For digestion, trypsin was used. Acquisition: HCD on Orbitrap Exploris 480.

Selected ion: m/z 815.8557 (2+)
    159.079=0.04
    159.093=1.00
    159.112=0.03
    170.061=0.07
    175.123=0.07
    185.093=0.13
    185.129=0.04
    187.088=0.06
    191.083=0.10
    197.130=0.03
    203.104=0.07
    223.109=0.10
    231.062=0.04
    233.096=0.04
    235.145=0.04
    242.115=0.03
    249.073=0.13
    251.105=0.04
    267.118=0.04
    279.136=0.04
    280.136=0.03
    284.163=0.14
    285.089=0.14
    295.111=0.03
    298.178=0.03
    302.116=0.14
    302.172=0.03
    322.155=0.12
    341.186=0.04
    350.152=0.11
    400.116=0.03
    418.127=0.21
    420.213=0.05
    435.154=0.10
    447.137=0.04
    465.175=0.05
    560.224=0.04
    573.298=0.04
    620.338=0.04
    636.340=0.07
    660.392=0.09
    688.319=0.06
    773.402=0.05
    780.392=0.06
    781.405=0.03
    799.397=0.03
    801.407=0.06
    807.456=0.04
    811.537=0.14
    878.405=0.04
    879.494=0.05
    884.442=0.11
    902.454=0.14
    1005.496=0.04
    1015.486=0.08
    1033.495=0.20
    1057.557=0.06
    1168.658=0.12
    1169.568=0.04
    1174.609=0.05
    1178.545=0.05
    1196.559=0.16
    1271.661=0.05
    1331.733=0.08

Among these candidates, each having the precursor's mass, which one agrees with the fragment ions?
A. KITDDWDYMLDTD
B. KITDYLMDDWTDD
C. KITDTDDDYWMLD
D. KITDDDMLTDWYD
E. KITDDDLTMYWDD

Option E.

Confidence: 0.99
Fragment ions: y2 (249.073); y3 (435.154); b5 (573.298); b6 (688.319); b7 (801.407); b8 (902.454); b9 (1033.495); b10 (1196.559); y2-H2O (231.062); b8-H2O (884.442); b9-H2O (1015.486); b10-H2O (1178.545); a9 (1005.496); internal-TM (233.096); internal-MY-CO (267.118); internal-MY (295.111); internal-WD (302.116); internal-YW-CO (322.155); internal-YW (350.152); internal-TDDD (447.137); Imm-W (159.093)